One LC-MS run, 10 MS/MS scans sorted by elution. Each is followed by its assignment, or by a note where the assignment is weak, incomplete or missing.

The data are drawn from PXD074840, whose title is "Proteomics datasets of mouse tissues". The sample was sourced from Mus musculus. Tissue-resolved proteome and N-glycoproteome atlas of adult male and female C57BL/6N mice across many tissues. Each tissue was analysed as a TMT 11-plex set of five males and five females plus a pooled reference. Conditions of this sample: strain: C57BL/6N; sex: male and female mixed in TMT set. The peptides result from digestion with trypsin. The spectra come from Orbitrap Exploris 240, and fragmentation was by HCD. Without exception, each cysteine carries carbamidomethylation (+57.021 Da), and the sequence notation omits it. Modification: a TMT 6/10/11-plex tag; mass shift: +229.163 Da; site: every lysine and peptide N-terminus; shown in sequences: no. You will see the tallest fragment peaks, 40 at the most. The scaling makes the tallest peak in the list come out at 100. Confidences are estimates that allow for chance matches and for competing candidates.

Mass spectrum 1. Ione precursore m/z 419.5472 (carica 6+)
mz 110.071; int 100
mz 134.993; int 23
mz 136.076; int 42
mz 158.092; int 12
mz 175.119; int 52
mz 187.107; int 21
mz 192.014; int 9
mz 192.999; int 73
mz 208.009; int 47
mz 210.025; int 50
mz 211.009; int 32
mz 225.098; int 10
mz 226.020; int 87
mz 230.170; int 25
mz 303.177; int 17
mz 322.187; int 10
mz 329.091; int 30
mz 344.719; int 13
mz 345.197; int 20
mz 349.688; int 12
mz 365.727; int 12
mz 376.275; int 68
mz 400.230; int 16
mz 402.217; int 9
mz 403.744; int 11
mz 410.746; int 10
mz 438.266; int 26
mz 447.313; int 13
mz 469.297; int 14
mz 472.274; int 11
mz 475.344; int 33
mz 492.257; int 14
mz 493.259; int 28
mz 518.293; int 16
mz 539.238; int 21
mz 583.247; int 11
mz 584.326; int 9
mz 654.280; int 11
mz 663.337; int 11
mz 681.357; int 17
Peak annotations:
* 110.07 = immonium H
* 158.09 = y1-NH3
* 175.12 = y1
* 230.17 = tag ion
* 303.18 = y2
* 400.23 = y3
* 403.74 = b5++
* 472.27 = b6++
Putative peptide: RSPVHHESSEGEEHSVVPQR
ID confidence: strong
Theoretical neutral mass: 2511.2418 Da
Protein match: Filaggrin family member 2 (Flg2, A0AAA9WWH7)
Taxon: Mus musculus
Measured neutral mass: 2511.240 Da

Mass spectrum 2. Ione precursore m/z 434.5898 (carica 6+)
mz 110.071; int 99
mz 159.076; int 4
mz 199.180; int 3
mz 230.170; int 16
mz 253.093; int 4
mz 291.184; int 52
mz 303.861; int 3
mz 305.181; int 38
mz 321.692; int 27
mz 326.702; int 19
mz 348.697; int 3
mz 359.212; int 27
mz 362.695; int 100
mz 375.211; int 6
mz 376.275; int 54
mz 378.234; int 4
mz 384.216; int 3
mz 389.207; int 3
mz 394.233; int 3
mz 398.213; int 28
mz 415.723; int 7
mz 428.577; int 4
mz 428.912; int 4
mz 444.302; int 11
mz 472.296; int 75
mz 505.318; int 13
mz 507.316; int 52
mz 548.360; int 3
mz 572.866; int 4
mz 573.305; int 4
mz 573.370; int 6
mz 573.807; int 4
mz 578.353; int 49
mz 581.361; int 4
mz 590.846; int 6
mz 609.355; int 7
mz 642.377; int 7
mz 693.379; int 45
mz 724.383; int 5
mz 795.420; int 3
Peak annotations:
* 110.07 = immonium H
* 230.17 = tag ion
* 303.86 = b4+++
* 376.28 = y1
* 394.23 = b7+++
* 548.36 = y3
* 590.85 = b7++
Putative peptide: KGQHAAEIQPLAQSHATK
ID confidence: weak
Measured neutral mass: 2601.495 Da

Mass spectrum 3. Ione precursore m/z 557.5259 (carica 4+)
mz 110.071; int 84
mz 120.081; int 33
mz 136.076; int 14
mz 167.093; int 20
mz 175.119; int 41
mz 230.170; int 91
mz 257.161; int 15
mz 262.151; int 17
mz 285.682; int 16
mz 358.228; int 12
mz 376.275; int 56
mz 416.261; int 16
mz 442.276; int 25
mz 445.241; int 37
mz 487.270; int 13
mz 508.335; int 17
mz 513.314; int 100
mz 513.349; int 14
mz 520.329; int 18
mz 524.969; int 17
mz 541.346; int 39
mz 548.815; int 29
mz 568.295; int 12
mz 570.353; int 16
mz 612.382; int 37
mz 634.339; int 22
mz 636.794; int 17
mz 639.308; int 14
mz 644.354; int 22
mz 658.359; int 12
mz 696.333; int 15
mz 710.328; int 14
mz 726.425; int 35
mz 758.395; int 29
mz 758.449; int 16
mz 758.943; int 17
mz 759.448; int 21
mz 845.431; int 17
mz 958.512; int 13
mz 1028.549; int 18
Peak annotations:
* 110.07 = immonium H
* 120.08 = immonium F
* 175.12 = y1
* 230.17 = tag ion
* 262.15 = y2
* 358.23 = b1
* 568.30 = b7++
* 634.34 = b3
* 639.31 = y5
Putative peptide: QFEHLNHQNPNTFESR
ID confidence: strong
Theoretical neutral mass: 2226.0769 Da
Protein match: Nucleobindin-2 (Nucb2, P81117)
Taxon: Mus musculus
Measured neutral mass: 2226.074 Da

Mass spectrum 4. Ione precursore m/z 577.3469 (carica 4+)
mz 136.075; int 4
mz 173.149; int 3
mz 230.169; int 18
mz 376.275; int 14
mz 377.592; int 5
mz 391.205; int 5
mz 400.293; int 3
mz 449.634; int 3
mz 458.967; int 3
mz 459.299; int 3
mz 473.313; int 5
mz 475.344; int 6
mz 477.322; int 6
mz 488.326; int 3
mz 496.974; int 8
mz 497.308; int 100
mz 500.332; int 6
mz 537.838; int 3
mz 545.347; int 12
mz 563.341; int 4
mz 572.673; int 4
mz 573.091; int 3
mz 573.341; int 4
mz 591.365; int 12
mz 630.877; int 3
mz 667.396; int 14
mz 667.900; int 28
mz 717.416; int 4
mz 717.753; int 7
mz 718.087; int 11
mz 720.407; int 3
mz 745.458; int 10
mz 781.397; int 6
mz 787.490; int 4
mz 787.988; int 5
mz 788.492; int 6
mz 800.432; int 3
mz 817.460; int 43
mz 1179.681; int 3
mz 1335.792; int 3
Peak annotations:
* 230.17 = tag ion
* 376.28 = y1
* 377.59 = b3+++
* 458.97 = b5+++
* 459.30 = b5+++ M+1
* 477.32 = y2
* 497.31 = b6+++
* 572.67 = b8+++
* 573.09 = precursor-NH3++++
* 573.34 = precursor-NH3++++ M+1
* 591.37 = y3
* 717.42 = int(KPFD)
* 720.41 = y4
* 745.46 = b6++
* 800.43 = y5-NH3
* 817.46 = y5
Putative peptide: WKKPFDPENTK
ID confidence: very strong
Theoretical neutral mass: 2305.3606 Da
Protein match: Alpha-1-antitrypsin 1-5 (Serpina1e, Q00898)
Taxon: Mus musculus
Measured neutral mass: 2305.358 Da

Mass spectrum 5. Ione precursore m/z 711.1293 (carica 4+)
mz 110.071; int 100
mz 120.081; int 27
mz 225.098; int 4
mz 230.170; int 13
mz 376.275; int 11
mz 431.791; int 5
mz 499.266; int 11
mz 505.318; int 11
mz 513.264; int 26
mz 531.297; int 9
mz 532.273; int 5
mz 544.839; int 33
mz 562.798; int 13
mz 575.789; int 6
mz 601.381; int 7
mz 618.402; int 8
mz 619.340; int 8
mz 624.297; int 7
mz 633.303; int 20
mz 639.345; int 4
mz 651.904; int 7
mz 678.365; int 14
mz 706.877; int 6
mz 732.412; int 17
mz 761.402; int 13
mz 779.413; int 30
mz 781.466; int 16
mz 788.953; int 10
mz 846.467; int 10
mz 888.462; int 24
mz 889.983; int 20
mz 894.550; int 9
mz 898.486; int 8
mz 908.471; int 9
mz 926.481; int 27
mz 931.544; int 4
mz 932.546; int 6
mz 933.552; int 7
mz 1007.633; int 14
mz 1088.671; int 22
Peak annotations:
* 230.17 = tag ion
* 376.28 = y1
* 505.32 = y2
* 706.88 = precursor-NH3++++
* 761.40 = y9++
* 889.98 = b12++
Putative peptide: NSLESM(ox)GVRTTKAEDENEK
ID confidence: weak
Measured neutral mass: 2840.488 Da
Probable co-eluting peptide: TEVNTNHVLIYIEK, charge 3, m/z 711.08; its peaks: y3 618.40, y4 781.47, b6 888.46, y5 894.55, y6 1007.63

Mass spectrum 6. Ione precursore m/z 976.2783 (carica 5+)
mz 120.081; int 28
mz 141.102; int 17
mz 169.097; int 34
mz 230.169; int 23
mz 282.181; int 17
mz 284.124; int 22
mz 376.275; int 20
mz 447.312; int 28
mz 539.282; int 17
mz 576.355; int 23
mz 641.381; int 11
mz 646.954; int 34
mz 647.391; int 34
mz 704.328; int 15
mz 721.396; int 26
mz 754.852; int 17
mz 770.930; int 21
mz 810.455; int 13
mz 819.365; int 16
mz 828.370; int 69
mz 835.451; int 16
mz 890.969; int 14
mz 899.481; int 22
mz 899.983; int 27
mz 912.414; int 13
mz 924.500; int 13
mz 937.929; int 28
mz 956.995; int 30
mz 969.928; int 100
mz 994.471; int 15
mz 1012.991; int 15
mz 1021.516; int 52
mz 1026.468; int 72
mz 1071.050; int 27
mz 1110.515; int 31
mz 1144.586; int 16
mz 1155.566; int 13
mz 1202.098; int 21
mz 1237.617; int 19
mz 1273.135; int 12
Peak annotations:
* 120.08 = immonium F
* 141.10 = int(PA-CO)
* 169.10 = int(PA)
* 230.17 = tag ion
* 282.18 = int(LPA)
* 284.12 = int(PAD)
* 376.28 = y1
* 447.31 = y2
* 539.28 = int(PAIAAD)
* 576.36 = y3
* 641.38 = y7++
* 646.95 = b15+++
* 647.39 = y4
* 704.33 = b10++
* 721.40 = y8++
* 754.85 = b11++
* 770.93 = y9++
* 810.46 = y5
* 819.37 = b12-H2O++
* 828.37 = b12++
* 835.45 = y10++
* 890.97 = y11-NH3++
* 899.48 = y11++
* 899.98 = y11++ M+1
* 912.41 = b14++
* 924.50 = y6
* 957.00 = y12++
* 969.93 = b15++
* 1021.52 = y13++
* 1026.47 = b16++
* 1071.05 = y14++
* 1110.52 = b18++
* 1144.59 = y15++
* 1155.57 = b8
* 1202.10 = y16++
* 1237.62 = y17++
* 1273.14 = y18++
Putative peptide: AHCLSEVEHDTM(ox)PADLPAIAADFVEDQEVCKNYAEAK
ID confidence: very strong
Theoretical neutral mass: 4876.3603 Da
Protein match: Albumin (Alb, P07724)
Taxon: Mus musculus
Measured neutral mass: 4876.355 Da

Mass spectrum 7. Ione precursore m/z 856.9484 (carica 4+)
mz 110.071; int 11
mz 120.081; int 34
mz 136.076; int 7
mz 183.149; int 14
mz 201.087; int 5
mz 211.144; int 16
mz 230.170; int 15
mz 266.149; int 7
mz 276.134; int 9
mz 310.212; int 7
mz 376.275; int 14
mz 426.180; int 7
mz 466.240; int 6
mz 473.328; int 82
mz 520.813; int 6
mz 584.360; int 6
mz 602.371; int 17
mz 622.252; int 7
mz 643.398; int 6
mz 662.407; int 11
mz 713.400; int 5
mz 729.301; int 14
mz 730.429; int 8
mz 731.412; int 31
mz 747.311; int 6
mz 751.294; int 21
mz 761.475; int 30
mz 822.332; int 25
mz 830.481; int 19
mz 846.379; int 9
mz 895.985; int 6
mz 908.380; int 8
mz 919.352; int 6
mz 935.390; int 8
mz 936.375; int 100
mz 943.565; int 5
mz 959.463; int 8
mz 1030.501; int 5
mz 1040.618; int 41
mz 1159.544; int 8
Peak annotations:
* 110.07 = immonium H
* 120.08 = immonium F
* 136.08 = immonium Y
* 230.17 = tag ion
* 466.24 = y4
* 643.40 = b4
* 713.40 = b5-NH3
* 730.43 = b5
Putative peptide: LSVNSVTAGDYSRPLHISTFINELDSGFR
ID confidence: weak
Measured neutral mass: 3423.764 Da

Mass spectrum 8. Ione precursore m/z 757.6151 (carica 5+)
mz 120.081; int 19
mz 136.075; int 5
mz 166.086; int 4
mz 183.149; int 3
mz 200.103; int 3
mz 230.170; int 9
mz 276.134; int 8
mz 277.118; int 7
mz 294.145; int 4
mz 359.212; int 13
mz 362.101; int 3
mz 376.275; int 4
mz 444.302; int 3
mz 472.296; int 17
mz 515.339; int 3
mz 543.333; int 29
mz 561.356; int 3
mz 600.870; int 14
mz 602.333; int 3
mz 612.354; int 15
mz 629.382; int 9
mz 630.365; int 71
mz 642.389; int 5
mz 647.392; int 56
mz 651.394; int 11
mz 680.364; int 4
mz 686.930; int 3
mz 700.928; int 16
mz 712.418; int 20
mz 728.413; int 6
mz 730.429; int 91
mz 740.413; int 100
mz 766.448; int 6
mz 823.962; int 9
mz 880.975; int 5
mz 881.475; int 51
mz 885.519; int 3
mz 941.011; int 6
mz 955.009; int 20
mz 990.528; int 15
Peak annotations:
* 120.08 = immonium F
* 136.08 = immonium Y
* 230.17 = tag ion
* 680.36 = b4
Putative peptide: TMAFLEEELPITACGVYTYGKPVPGLVTLR
ID confidence: weak
Measured neutral mass: 3783.039 Da

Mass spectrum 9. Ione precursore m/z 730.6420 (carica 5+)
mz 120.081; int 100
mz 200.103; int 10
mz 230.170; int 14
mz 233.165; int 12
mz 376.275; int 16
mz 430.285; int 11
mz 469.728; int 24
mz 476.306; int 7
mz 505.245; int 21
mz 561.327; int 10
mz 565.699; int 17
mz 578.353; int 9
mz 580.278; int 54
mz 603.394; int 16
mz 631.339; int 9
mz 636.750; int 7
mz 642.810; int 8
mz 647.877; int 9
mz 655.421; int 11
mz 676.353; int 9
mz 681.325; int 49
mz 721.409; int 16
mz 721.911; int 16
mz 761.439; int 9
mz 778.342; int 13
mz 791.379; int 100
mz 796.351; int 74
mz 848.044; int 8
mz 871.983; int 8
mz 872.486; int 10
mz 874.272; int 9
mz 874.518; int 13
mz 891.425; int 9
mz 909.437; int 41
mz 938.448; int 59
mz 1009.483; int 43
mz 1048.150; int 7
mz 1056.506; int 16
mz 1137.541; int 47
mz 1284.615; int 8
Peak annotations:
* 120.08 = immonium F
* 230.17 = tag ion
* 376.28 = y1
* 476.31 = y4++
* 565.70 = b9+++
* 603.39 = b10+++
* 647.88 = y7++
* 655.42 = b12+++
* 721.41 = y8++
* 721.91 = y8++ M+1
* 848.04 = b9++
* 871.98 = y11++
* 872.49 = y11++ M+1
* 1048.15 = b13++
Putative peptide: SKLPKPVQELVGMIFDVESMKK
ID confidence: strong
Theoretical neutral mass: 3648.1736 Da
Protein match: Poly [ADP-ribose] polymerase (Parp1, Q921K2)
Taxon: Mus musculus
Measured neutral mass: 3648.174 Da

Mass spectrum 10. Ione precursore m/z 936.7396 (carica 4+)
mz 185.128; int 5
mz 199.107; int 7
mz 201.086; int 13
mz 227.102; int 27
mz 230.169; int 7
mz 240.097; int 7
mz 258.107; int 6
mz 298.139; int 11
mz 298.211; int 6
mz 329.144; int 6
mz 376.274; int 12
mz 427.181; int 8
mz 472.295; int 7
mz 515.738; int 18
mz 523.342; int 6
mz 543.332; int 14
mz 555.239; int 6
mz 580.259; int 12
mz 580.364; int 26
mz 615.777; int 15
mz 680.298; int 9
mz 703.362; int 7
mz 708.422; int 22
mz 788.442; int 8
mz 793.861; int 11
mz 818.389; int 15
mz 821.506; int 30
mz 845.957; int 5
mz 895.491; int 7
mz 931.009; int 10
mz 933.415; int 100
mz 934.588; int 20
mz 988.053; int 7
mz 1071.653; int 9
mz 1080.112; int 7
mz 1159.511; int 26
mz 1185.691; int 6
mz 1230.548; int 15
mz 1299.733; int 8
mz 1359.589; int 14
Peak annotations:
* 185.13 = int(LA)
* 199.11 = int(PE-CO)
* 201.09 = int(EA)
* 227.10 = int(PE)
* 230.17 = tag ion
* 240.10 = int(EQ-H2O)
* 258.11 = int(EQ)
* 298.14 = int(PEA)
* 298.21 = int(ALL)
* 329.14 = int(AEQ)
* 376.27 = y1
* 427.18 = int(PEAE)
* 472.30 = b2
* 523.34 = y2
* 543.33 = b3
* 555.24 = int(PEAEQ)
* 580.36 = y3
* 703.36 = b4
* 708.42 = y4
* 788.44 = y11++
* 818.39 = b5
* 821.51 = y5
* 845.96 = y12++
* 895.49 = y13++
* 931.01 = y14++
* 933.42 = b6
* 934.59 = y6
* 1071.65 = y7
* 1159.51 = b8
* 1185.69 = y8
* 1230.55 = b9
* 1299.73 = y9
* 1359.59 = b10
Putative peptide: ELACDDPEAEQVALLAVDYLNNHLLQGFK
ID confidence: very strong
Theoretical neutral mass: 3742.9282 Da
Protein match: Alpha-2-HS-glycoprotein (Ahsg, P29699)
Taxon: Mus musculus
Measured neutral mass: 3742.929 Da